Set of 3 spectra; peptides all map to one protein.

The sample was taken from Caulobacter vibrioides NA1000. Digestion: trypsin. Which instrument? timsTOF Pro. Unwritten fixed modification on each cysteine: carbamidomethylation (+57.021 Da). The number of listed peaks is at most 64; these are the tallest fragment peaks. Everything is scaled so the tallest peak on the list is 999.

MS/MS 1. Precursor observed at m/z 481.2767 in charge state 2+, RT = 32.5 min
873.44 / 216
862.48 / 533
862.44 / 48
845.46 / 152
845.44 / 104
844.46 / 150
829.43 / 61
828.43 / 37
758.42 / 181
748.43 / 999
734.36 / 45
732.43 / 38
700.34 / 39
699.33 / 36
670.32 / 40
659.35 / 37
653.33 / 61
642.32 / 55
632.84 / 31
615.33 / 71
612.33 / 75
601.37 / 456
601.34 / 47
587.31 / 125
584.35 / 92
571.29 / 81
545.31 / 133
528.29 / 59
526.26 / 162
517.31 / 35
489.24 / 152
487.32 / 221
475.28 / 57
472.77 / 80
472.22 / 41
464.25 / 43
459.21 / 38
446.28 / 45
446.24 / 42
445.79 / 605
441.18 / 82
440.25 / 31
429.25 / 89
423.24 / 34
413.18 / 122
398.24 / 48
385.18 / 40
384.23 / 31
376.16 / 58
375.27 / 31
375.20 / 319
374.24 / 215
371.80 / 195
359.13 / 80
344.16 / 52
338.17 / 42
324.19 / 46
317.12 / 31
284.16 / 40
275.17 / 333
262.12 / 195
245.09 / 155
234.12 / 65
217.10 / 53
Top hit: VNFNLVAGK [0.99]
Assigned peaks:
* 234.12 = internal-NF-CO
* 262.12 = internal-NF
* 275.17 = y3
* 344.16 = b3-NH3
* 374.24 = y4
* 375.20 = internal-FNL
* 376.16 = internal-NFN
* 398.24 = internal-NLVA
* 487.32 = y5
* 489.24 = internal-NFNL
* 571.29 = b5-NH3
* 601.37 = y6
* 748.43 = y7
* 758.42 = b7
* 845.46 = y8-NH3
* 862.48 = y8

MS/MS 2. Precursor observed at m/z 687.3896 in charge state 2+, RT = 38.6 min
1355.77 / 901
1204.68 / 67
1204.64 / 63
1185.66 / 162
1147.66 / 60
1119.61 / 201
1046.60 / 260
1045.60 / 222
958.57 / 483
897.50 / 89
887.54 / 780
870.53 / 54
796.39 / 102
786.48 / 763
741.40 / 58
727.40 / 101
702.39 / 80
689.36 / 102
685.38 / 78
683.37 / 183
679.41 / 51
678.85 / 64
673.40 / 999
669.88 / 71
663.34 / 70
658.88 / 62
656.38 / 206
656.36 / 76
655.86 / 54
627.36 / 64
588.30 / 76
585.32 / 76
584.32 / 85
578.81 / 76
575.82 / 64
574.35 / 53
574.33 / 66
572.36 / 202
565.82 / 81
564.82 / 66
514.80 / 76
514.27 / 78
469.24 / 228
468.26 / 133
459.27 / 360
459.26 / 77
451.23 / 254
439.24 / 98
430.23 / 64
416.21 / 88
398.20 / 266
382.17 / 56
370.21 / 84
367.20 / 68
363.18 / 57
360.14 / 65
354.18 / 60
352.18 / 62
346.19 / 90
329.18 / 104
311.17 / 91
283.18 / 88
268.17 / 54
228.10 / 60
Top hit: GLGTSATLTLINGR [0.99]
Assigned peaks:
* 311.17 = b4-H2O
* 329.18 = b4
* 346.19 = y3
* 398.20 = b5-H2O
* 416.21 = b5
* 459.27 = y4
* 469.24 = b6-H2O
* 564.82 = y11-H2O++
* 572.36 = y5
* 588.30 = b7
* 656.38 = y6-NH3
* 658.88 = y13++
* 673.40 = y6
* 683.37 = b8-H2O
* 786.48 = y7
* 887.54 = y8
* 897.50 = b10-H2O
* 958.57 = y9
* 1045.60 = y10
* 1046.60 = y10 M+1
* 1185.66 = y12-H2O

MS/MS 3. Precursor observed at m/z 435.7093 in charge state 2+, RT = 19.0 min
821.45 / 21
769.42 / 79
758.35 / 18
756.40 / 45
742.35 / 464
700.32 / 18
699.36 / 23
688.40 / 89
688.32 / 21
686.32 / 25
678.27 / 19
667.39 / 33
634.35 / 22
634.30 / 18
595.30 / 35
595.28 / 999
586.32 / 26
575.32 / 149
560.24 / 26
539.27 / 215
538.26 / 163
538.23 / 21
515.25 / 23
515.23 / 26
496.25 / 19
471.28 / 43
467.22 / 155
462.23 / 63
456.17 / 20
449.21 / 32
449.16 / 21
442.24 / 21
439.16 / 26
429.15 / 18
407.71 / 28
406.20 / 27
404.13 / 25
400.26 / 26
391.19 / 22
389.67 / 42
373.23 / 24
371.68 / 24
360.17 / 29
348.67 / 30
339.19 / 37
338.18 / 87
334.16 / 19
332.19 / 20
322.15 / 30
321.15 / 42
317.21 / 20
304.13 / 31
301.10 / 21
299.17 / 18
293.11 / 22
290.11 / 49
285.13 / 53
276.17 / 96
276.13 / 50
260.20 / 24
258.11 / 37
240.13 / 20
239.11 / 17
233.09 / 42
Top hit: GAFGAEYR [0.99]
Assigned peaks:
* 276.13 = b3
* 321.15 = y2-NH3
* 338.18 = y2
* 371.68 = y6++
* 449.21 = y3-H2O
* 467.22 = y3
* 515.23 = b6-H2O
* 538.26 = y4
* 595.28 = y5
* 742.35 = y6

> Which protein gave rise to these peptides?
TonB-dependent receptor (CCNA_00615, A0A0H3C5V2).

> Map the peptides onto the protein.
GLGTSATLTLINGR (156-169), VNFNLVAGK (246-254), GAFGAEYR (573-580).

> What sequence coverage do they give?
31 of 972 residues (3%).